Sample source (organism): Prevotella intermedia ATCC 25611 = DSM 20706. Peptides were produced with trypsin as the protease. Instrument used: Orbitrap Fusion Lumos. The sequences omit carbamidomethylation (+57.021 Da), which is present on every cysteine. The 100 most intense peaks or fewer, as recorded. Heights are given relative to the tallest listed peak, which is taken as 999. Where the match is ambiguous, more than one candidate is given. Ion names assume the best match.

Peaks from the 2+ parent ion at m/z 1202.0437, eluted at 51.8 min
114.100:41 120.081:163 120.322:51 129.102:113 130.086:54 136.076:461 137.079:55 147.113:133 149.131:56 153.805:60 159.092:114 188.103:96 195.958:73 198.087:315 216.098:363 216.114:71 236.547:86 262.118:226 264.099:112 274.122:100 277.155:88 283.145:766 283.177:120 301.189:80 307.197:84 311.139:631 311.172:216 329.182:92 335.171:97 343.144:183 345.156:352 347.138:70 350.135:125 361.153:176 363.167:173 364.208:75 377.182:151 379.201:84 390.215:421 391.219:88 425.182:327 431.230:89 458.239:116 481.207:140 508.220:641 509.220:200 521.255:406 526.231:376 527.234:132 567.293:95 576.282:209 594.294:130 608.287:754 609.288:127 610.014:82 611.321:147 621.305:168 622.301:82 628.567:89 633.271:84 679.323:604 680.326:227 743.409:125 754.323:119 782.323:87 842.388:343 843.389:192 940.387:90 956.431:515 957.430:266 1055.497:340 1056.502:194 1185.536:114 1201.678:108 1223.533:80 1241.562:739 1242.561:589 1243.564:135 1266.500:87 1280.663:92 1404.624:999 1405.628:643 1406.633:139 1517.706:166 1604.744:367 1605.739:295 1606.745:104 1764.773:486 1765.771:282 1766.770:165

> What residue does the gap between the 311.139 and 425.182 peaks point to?
With a residue mass of 114.043, asparagine (N) matches the gap of 114.043.

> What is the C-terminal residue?
K, lysine.

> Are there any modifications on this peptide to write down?
No modification to report.

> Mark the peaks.
120.08 -> imm. F; 129.10 -> y1-H2O; 130.09 -> y1-NH3; 136.08 -> imm. Y; 137.08 -> imm. Y 13C; 147.11 -> y1; 159.09 -> imm. W; 188.10 -> internal-NT-CO; 198.09 -> internal-NT-H2O; 216.10 -> internal-NT; 262.12 -> internal-FN; 274.12 -> internal-IC; 277.16 -> internal-IY; 283.15 -> a2; 311.14 -> b2; 311.17 -> internal-NTI-H2O; 329.18 -> internal-NTI; 343.14 -> internal-ICS-H2O; 345.16 -> internal-FNT-H2O; 347.14 -> internal-ASMG; 350.14 -> internal-YGE; 361.15 -> internal-ICS; 363.17 -> internal-FNT; 377.18 -> internal-VNY; 390.22 -> y3; 391.22 -> y3 13C; 425.18 -> b3; 508.22 -> b4-H2O; 509.22 -> b4-H2O 13C; 521.26 -> y4; 526.23 -> b4; 527.23 -> b4 13C; 608.29 -> y5; 609.29 -> y5 13C; 621.31 -> b5-H2O; 679.32 -> y6; 680.33 -> y6 13C; 782.32 -> b6-NH3; 842.39 -> y7; 843.39 -> y7 13C; 956.43 -> y8; 957.43 -> y8 13C; 1055.50 -> y9; 1056.50 -> y9 13C; 1241.56 -> y11; 1242.56 -> y11 13C; 1243.56 -> y11 13C2; 1404.62 -> y12; 1405.63 -> y12 13C; 1406.63 -> y12 13C2; 1517.71 -> y13; 1604.74 -> y14; 1605.74 -> y14 13C; 1606.75 -> y14 13C2; 1764.77 -> y15; 1765.77 -> y15 13C; 1766.77 -> y15 13C2

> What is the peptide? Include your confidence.
YFNTICSIYGEVNYASMGWK
Chance of being right: 99%

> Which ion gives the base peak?
That's y12 at m/z 1404.624, in other words the last 12 residues (YGEVNYASMGWK), charge 1+.

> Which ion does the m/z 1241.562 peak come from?
Peak m/z 1241.562 -> y11: the last 11 residues (GEVNYASMGWK), charge 1+.

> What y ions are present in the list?
y1, y3, y4, y5, y6, y7, y8, y9, y11, y12, y13, y14 and y15.

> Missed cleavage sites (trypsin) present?
No missed cleavages.